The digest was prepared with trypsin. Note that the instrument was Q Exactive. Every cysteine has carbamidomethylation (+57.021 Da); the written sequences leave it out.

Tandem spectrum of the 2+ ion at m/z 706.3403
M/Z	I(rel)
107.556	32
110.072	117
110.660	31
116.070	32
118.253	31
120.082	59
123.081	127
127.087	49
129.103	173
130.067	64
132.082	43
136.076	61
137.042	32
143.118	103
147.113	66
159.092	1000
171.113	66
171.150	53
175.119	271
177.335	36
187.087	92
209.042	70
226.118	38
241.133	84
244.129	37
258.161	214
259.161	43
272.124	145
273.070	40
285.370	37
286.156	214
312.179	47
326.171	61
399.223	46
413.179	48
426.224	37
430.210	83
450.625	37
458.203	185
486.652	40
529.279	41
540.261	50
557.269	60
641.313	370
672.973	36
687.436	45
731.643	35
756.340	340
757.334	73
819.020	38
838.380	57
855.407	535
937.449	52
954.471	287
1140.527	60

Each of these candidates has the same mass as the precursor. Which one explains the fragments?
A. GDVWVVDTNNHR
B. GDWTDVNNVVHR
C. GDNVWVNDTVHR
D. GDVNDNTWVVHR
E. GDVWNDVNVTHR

Best fit: A
Count the b and y ions that match: 11 for A, 2 for B, 2 for C, 4 for D and 5 for E.

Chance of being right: 99%
Assigned peaks:
immonium H: 110.072
immonium W: 159.092
y1: 175.119
a3: 244.129
int. VW-CO: 258.161
b3: 272.124
int. VW: 286.156
y2: 312.179
y3: 426.224
a4: 430.210
b4: 458.203
a5: 529.279
y4: 540.261
b5: 557.269
y5: 641.313
y6: 756.340
y7-NH3: 838.380
y7: 855.407
y8-NH3: 937.449
y8: 954.471